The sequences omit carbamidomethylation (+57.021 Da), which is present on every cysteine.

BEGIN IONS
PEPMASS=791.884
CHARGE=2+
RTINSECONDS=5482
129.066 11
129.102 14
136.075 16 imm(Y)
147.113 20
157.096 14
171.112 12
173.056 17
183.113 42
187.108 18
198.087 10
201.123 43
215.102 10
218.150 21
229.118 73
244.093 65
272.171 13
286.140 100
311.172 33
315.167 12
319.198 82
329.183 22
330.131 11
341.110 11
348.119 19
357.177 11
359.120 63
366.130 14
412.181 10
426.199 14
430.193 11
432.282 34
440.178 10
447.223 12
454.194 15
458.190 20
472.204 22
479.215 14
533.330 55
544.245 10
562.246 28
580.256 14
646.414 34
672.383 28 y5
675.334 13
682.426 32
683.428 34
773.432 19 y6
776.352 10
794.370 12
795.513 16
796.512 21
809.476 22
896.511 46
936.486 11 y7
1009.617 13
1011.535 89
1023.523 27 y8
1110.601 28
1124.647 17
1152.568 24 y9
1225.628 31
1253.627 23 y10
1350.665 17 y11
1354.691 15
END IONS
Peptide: TMPTESYTPWITR
Confidence in the match: highly likely
Not ruled out: none close
PTMs: none
Elemental formula: C71H107N17O22S
Bond coverage: 7 of 12
Neutral mass: 1581.753 Da
Residues the ladder does not order: T1-M2, P9-R13
Likely co-fragmented peptide: LDGADVDSYLTITAK, charge 2, m/z 791.41; its peaks: y1 147.113, y2 218.150, b2 229.118, b3 286.140, y3 319.198, b4 357.177, y4 432.282, b5 472.204, y5 533.330, y6 646.414, y7 809.476, y8 896.511, y9 1011.535, y10 1110.601, y11 1225.628

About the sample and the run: The sample originates from Mycobacterium tuberculosis H37Rv. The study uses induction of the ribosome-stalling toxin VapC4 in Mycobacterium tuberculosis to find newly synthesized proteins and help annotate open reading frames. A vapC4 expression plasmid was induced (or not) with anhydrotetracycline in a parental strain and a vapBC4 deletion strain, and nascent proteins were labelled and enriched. Digest: trypsin. MS/MS acquired on Orbitrap Eclipse.